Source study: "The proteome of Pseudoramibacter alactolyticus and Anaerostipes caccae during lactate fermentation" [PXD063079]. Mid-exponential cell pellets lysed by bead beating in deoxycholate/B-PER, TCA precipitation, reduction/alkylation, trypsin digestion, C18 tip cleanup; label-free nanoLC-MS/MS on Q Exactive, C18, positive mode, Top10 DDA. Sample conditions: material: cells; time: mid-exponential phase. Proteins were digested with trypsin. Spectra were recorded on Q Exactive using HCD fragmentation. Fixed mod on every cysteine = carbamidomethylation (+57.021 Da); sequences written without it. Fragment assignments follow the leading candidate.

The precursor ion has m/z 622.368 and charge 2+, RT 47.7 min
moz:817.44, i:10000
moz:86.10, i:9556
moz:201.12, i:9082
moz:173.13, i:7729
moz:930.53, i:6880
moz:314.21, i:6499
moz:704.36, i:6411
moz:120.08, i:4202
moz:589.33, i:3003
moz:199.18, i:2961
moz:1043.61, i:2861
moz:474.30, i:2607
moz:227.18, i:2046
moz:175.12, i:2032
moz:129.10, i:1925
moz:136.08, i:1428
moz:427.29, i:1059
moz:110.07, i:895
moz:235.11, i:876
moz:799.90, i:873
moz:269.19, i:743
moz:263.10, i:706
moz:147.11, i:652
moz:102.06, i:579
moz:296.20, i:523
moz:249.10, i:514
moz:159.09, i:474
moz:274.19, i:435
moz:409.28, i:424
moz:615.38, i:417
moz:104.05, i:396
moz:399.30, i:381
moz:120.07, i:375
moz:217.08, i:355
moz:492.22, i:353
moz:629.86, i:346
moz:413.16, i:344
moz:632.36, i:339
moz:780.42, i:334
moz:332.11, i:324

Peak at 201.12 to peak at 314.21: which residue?
The gap equals 113.09 and corresponds to leucine or isoleucine (L/I), which has a residue mass of 113.08.

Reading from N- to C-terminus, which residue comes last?
Residue: arginine (R).

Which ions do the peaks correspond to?
- 175.12: y(1)
- 274.19: y(2)
- 474.30: y(4)
- 589.33: y(5)
- 704.36: y(6)
- 817.44: y(7)
- 930.53: y(8)
- 1043.61: y(9)
- 201.12: b(2)
- 314.21: b(3)
- 427.29: b(4)
- 296.20: b(3)-18
- 409.28: b(4)-18
- 173.13: a(2)
- 399.30: a(4)
- 199.18: int(LL-28)
- 227.18: int(LL)
- 86.10: L/I immonium

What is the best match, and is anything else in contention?
SLLLIDDSIVR (almost certain)

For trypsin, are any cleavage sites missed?
There are none.

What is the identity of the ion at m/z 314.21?
It is b(3) at m/z 314.21: the first 3 residues (SLL), charge 1+.

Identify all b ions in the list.
b2, b3 and b4.